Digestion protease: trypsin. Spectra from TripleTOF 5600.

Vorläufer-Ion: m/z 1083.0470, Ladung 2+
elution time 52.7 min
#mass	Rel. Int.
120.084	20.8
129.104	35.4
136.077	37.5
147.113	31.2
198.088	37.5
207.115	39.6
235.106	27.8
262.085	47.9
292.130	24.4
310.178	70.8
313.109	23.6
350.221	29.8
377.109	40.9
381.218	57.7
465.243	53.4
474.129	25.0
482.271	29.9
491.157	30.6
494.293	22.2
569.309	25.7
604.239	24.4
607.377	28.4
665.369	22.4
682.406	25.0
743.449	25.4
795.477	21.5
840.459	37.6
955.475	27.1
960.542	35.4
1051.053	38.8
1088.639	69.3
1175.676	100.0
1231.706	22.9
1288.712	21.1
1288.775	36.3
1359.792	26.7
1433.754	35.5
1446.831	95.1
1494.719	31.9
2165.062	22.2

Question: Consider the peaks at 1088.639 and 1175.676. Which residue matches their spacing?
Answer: The gap is 87.037, which matches serine (S), residue mass 87.032.

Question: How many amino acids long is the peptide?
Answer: 19 residues.

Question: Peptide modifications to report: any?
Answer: Yes, it has oxidation on M2.

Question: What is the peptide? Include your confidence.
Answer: NM[Oxidation]DNLDSALSPLRDLLAYK 99%

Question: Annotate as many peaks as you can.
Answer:
147.11: y1
310.18: y2
381.22: y3
494.29: y4
607.38: y5
1088.64: y9
1175.68: y10
1288.78: y11
1359.79: y12
1446.83: y13
262.09: b2
377.11: b3
491.16: b4
604.24: b5
129.10: y1-H2O
198.09: b2-CH4SO
474.13: b4-NH3
1494.72: b14-CH4SO
1051.05: precursor-CH4SO++
235.11: internal-AY
482.27: internal-PLRD
136.08: Y immonium

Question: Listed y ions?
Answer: y1, y2, y3, y4, y5, y9, y10, y11, y12 and y13.

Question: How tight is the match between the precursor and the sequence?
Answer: The error is -1.8 ppm relative to the theoretical m/z of 1083.0490.

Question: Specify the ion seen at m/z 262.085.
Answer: The peak at m/z 262.085 comes from b2, that is, the first 2 residues (NM), charge 1+.

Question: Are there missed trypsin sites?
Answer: The chain stayed uncut after R13, which makes 1.